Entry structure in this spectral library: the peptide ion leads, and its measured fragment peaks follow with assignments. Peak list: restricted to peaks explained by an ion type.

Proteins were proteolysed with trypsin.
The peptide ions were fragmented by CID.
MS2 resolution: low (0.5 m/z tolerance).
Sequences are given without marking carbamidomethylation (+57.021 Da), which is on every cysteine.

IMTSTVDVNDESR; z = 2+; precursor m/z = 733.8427
516.30 13 "b5-18"
611.83 29 "y11^2+"
615.34 20 "b6-18"
620.25 52 "y5"
633.31 23 "b6"
719.28 16 "y6"
724.66 90 "precursor-18^2+"
829.34 10 "b8-18"
834.37 100 "y7"
835.33 17 "y7 M+1"
933.37 34 "y8"
934.39 12 "y8 M+1"
1034.49 16 "y9"
1121.46 21 "y10"
1222.54 32 "y11"
1223.46 16 "y11 M+1"
ID confidence: 0.99

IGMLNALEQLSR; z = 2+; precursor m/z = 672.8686
262.09 13 "y2"
375.27 13 "y3"
503.30 25 "y4"
512.17 15 "b5-17"
632.40 58 "y5"
633.33 17 "y5 M+1"
663.53 100 "precursor-18^2+"
745.41 63 "y6"
746.39 19 "y6 M+1"
816.44 37 "y7"
825.32 16 "b8-17"
930.46 58 "y8"
931.42 18 "y8 M+1"
1043.57 24 "y9"
1083.47 21 "b10"
ID confidence: 0.99